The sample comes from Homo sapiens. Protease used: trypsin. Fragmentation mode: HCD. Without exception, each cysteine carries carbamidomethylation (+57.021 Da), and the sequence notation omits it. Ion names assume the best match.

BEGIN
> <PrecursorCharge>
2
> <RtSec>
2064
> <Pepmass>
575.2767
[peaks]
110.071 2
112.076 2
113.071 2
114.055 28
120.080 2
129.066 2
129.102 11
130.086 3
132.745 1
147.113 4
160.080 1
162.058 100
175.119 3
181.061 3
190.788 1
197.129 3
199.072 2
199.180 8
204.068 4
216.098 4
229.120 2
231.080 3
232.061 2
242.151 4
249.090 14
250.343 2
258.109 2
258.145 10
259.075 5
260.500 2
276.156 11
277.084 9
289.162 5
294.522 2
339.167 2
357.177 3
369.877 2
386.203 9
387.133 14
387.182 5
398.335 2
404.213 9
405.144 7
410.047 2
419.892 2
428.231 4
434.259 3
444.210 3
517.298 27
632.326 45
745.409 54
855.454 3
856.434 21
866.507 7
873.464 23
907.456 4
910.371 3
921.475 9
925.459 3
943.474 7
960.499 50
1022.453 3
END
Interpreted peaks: 129.102 y1-H2O, 130.086 y1-NH3, 147.113 y1, 162.058 a1, 216.098 internal-SQ, 229.120 internal-ID, 242.151 internal-QI, 249.090 a2, 258.109 internal-QE, 258.145 y2-H2O, 259.075 b2-H2O, 276.156 y2, 277.084 b2, 357.177 internal-QID, 386.203 y3-H2O, 387.133 b3-H2O, 404.213 y3, 405.144 b3, 428.231 y7-H2O(2+), 444.210 internal-SQID, 517.298 y4, 632.326 y5, 745.409 y6, 855.454 y7-H2O, 856.434 y7-NH3, 873.464 y7, 943.474 y8-NH3, 960.499 y8
Proposed peptide: (+42.01)-M(+15.99)SQIDLQEK
Est. probability: 0.99
Other contenders: none
Modified residues: acetylation on the N-terminus and oxidation on M1
Molecular formula: C47H80N12O19S
Protein match: Coiled-coil domain-containing protein 102B (CCDC102B, Q68D86)
Location: 411-419
Protein's organism: Homo sapiens
Observed mass: 1148.539 Da